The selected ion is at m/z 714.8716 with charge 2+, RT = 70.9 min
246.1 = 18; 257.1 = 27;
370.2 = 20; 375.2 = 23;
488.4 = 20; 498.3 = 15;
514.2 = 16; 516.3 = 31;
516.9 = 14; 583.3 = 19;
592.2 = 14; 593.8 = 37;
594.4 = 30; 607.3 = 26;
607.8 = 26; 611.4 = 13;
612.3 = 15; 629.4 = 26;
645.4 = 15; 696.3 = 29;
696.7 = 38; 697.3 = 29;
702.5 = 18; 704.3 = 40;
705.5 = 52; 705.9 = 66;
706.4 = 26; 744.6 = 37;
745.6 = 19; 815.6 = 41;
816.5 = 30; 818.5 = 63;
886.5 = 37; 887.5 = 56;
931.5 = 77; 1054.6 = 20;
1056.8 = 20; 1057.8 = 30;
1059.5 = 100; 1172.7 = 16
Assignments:
y2 +AR 246.1
y3 +E 375.2
y4 +L 488.4
y6 +SE 704.3
y7 +N 818.5
y8 +L 931.5
y9 +Q 1059.5
y10 +L 1172.7
b3 +ANA 257.1
b4 +L 370.2
b5 +Q 498.3
b6 +L 611.4
b10 1054.6
a6 583.3
parent-H2O(2+) 705.9
Sequences that fit:
1. ANALQLNSELEAR [very high]
PTMs: none | Calculated mass: 1427.7369 Da | Precursor mass error: -5.7 ppm | Matched intensity: 43% | Bond coverage: 8 of 12 | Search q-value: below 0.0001 | Organism: Prymnesium parvum | Residues whose order the peaks leave open: A1-A3, S8-E9, A12-R13

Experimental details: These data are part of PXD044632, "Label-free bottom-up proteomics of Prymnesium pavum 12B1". The sample was sourced from Prymnesium parvum. The proteins underwent trypsin digestion. Tandem mass spectra were obtained on Orbitrap Fusion by means of CID fragmentation. Fragment masses are of low resolution, good to about 0.5 m/z.